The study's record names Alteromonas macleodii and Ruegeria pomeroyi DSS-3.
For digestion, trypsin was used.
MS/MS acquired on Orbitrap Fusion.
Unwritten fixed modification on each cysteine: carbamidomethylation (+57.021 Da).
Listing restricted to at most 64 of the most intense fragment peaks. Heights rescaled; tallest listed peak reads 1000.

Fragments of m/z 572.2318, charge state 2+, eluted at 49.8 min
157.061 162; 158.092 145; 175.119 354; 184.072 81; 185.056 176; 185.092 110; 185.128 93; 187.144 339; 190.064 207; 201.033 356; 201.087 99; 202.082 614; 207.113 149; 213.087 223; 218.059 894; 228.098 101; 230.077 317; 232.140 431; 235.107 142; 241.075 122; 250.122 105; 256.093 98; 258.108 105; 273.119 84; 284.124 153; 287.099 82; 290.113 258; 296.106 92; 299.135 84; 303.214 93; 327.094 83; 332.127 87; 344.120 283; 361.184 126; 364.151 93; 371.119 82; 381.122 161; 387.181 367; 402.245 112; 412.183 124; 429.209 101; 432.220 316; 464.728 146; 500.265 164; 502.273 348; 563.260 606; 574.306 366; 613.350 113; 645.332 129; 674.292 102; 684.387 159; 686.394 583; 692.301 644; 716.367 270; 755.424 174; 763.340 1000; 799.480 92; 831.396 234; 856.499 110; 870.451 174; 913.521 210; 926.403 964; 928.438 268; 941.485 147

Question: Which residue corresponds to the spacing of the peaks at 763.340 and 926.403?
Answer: Between the peaks lies a gap of 163.063, matching tyrosine (Y), for which the residue mass is 163.063.

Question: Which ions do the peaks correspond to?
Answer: 175.12 y1 +R | 232.14 y2 +G | 361.18 y3 +E | 432.22 y4 +A | 563.26 y5 +M | 692.30 y6 +E | 763.34 y7 +A | 926.40 y8 +Y | 218.06 b2 +GC | 381.12 b3 +Y | 158.09 y1-NH3 | 674.29 y6-H2O | 190.06 a2 | 258.11 int. AEG | 332.13 int. AEM | 364.15 int. YAE

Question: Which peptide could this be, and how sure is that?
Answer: GCYAEMAEGR, probability 0.99